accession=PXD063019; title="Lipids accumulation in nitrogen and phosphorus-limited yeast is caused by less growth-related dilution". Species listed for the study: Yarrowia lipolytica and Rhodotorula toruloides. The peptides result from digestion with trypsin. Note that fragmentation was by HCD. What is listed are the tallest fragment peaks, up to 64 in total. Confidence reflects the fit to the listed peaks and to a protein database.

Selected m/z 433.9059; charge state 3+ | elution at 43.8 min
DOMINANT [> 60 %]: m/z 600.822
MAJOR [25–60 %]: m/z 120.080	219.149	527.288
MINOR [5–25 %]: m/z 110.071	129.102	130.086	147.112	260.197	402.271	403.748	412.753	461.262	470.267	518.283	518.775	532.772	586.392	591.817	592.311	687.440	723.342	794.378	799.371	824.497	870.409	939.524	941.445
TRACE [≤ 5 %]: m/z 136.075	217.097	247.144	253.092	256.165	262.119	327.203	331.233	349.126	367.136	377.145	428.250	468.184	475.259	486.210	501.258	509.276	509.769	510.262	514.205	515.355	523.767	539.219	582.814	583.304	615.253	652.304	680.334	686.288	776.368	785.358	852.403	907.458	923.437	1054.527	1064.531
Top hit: VFNDHTAIAAIK (99%)
Mods: none
Formula: C59H94N16O17
Bonds covered: 11 of 11
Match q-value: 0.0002
Precursor neutral mass: 1298.696 Da
Order taken from the database: none
Labelled peaks: 110.07 is imm(H); 120.08 is imm(F); 129.10 is y1-H2O; 130.09 is y1-NH3; 147.11 is y1; 219.15 is a2; 247.14 is b2; 253.09 is internal DH; 256.17 is internal AIA; 260.20 is y2; 262.12 is internal FN; 327.20 is internal AIAA; 331.23 is y3; 367.14 is internal NDH; 377.15 is internal FND; 402.27 is y4; 403.75 is y8-H2O++; 412.75 is y8++; 461.26 is y9-H2O++; 468.18 is internal NDHT; 470.27 is y9++; 514.21 is internal FNDH; 515.36 is y5; 518.28 is y10-H2O++; 518.78 is y10-NH3++; 527.29 is y10++; 586.39 is y6; 591.82 is y11-H2O++; 592.31 is y11-NH3++; 600.82 is y11++; 687.44 is y7; 785.36 is b7; 824.50 is y8; 939.52 is y9